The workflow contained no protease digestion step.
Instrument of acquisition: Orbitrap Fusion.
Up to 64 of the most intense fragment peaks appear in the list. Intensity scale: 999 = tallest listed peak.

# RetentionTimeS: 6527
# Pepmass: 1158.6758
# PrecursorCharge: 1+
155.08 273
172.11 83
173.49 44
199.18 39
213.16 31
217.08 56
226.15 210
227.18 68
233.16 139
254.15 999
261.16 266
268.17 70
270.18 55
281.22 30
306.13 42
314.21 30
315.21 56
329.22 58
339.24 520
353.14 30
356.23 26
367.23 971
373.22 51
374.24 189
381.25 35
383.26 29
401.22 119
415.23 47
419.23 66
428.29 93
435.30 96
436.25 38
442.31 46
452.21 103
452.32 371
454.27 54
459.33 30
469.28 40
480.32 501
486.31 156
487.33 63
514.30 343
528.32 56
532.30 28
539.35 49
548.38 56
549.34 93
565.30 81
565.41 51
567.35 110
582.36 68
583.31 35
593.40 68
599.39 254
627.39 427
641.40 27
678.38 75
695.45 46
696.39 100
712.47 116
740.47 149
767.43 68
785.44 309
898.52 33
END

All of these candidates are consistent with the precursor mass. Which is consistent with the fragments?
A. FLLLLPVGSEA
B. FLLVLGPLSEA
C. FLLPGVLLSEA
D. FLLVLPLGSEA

It is C, FLLPGVLLSEA.

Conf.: high
Matched peaks: 306.13 y3; 532.30 y5; 785.44 y8; 898.52 y9; 261.16 b2; 374.24 b3; 528.32 b5; 627.39 b6; 740.47 b7; 767.43 y8-H2O; 233.16 a2; 599.39 a6; 712.47 a7